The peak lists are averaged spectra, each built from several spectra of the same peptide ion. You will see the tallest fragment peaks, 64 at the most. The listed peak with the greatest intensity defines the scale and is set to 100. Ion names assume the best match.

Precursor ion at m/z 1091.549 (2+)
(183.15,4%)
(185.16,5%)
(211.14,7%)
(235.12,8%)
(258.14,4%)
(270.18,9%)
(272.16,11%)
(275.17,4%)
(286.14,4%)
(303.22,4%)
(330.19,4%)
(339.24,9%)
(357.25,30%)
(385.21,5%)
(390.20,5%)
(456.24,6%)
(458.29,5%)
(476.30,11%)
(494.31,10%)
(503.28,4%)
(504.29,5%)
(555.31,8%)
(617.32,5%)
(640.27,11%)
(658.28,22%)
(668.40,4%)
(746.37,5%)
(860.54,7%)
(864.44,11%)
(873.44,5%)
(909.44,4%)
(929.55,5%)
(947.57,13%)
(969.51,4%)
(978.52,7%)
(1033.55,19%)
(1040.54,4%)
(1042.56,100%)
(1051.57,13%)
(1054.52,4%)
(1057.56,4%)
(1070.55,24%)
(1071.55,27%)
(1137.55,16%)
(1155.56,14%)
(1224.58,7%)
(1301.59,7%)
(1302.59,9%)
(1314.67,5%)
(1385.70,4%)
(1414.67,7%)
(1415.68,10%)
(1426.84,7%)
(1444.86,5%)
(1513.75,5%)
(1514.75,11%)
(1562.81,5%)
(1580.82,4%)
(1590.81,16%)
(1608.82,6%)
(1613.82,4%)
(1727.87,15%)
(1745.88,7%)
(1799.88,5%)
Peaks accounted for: 357.25 = y3 +PLK | 658.28 = b5 | 1040.54 = b9 | 1155.56 = b10 +D | 1608.82 = b15 | 339.24 = y3-H2O | 640.27 = b5-H2O | 909.44 = b8-H2O | 1137.55 = b10-H2O | 1224.58 = b11-H2O | 746.37 = b14-H2O²⁺ | 1590.81 = b15-H2O | 1580.82 = a15 | 1042.56 = precursor-H3PO4²⁺ | 270.18 = internal GLV | 286.14 = internal DGL | 385.21 = internal DGLV
Putative IDs:
  ERQEDGLVLDSPGLVH[Phospho]PLK (prob. 0.90)
Mods: phosphorylation on H16
Theoretical neutral mass: 2181.0831 Da
Matched intensity: 42%
Cleavages seen: 5 of 18
Source protein: Putrescine transport ATP-binding protein PotG (potG, P31134)
Protein's organism: Escherichia coli
Stretches of unproven order: E1-D5, G6-L9, S11-V15, P17-K19

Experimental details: Taxonomy: Escherichia coli. Peptides were fragmented with HCD.